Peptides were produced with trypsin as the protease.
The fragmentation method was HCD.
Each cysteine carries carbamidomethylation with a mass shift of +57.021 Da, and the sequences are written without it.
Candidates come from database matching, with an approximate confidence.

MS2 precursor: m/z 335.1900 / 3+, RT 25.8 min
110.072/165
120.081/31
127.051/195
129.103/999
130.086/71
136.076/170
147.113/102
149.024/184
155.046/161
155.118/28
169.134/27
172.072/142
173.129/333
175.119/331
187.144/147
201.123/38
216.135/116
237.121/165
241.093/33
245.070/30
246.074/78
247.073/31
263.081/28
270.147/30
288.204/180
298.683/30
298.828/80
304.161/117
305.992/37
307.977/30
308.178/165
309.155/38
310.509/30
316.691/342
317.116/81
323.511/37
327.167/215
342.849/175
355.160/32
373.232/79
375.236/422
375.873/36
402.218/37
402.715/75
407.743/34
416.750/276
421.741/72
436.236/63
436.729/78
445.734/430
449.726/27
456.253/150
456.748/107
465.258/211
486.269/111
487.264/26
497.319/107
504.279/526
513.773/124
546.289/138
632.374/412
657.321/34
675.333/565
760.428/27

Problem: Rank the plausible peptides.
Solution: GNSIKESIR (very high)

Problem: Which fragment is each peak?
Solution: y1 175.12 | y2 288.20 | y3 375.24 | y4 504.28 | y5 632.37 | y5^2+ 316.69 | y6^2+ 373.23 | y7^2+ 416.75 | b2 172.07 | y4-H2O 486.27 | y5-NH3^2+ 308.18 | y7-H2O^2+ 407.74 | y8-NH3^2+ 465.26 | b2-NH3 155.05 | b3-H2O 241.09 | b4-NH3 355.16

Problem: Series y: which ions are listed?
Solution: y1, y2, y3, y4, y5, y6 and y7.

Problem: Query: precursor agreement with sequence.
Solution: +2.3 ppm, based on a calculated m/z of 335.1892.

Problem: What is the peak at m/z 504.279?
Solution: m/z 504.279: y4, the last 4 residues (ESIR), charge 1+.